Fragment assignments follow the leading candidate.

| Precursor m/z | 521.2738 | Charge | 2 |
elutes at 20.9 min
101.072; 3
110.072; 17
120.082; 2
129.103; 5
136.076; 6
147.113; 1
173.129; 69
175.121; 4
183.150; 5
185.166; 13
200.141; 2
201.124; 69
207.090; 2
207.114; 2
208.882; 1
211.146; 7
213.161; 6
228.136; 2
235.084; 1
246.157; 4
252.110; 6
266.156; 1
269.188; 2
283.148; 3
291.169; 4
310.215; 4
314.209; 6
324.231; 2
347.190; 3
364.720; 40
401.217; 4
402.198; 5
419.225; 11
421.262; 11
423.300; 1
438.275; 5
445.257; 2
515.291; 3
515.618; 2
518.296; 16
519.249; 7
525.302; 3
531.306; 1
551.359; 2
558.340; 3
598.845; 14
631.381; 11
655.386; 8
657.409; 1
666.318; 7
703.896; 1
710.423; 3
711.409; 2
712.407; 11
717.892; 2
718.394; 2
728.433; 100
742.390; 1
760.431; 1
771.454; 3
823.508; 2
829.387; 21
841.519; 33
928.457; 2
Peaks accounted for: 175.121 is y(1), 246.157 is y(2), 519.249 is y(5), 666.318 is y(6), 829.387 is y(7), 928.457 is y(8), 213.161 is b(2), 185.166 is a(2), 120.082 is F immonium, 136.076 is Y immonium
Possible identities:
1. IVYFGDTAR - 90%
Molecular formula: C48H72N12O14; Calculated mass: 1040.5291 Da; Intensity explained: 12%; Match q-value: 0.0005; Measured neutral mass: 1040.533 Da
Probably mixed in: TVLPLVQSGK, charge 2, m/z 521.32; its peaks: 147.113 is y(1), 201.124 is b(2), 291.169 is y(3), 314.209 is b(3), 419.225 is y(4), 518.296 is y(5), 631.381 is y(6), 728.433 is y(7), 841.519 is y(8)

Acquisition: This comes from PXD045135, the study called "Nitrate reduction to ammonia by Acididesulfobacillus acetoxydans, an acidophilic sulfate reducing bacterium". Organism(s): Acididesulfobacillus acetoxydans. Sample conditions: strain: DSM 29876; material: cells; medium: anoxic basal medium with glycerol and yeast extract; time: mid-exponential phase; treatment: sulfate as electron acceptor (20 mM sulfate). Proteins were subjected to digestion with trypsin. Fragmentation: HCD; instrument: Orbitrap Exploris 480.